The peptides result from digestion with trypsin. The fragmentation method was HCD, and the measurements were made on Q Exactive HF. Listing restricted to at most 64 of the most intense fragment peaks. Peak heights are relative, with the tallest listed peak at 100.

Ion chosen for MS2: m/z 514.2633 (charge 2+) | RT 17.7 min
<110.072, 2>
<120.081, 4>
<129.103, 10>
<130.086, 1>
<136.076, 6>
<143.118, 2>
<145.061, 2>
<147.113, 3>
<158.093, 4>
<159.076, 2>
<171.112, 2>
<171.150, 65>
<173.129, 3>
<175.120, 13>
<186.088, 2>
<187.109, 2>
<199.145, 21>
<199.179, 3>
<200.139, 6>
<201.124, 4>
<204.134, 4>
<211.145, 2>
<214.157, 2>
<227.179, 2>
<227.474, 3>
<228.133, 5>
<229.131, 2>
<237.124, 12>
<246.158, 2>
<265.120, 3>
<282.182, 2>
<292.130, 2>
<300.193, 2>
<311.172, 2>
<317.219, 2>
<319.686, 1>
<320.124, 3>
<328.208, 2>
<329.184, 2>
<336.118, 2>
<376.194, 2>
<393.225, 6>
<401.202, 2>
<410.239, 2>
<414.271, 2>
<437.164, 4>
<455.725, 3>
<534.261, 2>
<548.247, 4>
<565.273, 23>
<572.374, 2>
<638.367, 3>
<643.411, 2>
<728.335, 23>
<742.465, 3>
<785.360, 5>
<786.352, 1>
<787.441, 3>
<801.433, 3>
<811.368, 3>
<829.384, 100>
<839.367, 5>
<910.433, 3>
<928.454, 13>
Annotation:
175.120  y1 +R
246.158  y2 +A
393.225  y3 +F
565.273  y4 +D(+57.02)
728.335  y5 +Y
829.384  y6 +T
928.454  y7 +V
199.145  b2 +VV
300.193  b3 +T
158.093  y1-NH3
229.131  y2-NH3
376.194  y3-NH3
548.247  y4-NH3
811.368  y6-H2O
910.433  y7-H2O
455.725  y7-H2O^2
282.182  b3-H2O
171.150  a2
173.129  int VT-CO
201.124  int VT
237.124  int TY-CO
265.120  int TY
292.130  int D(+57.02)F-CO
320.124  int D(+57.02)F
336.118  int YD(+57.02)
437.164  int TYD(+57.02)
120.081  imm F
136.076  imm Y
Likeliest peptide: VVTYD(+57.02)FAR [90%]
Molecular formula: C47H70N12O14
Monoisotopic mass: 1026.5134 Da
Cleavages seen: 7 of 7
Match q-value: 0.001
Measured neutral mass: 1026.512 Da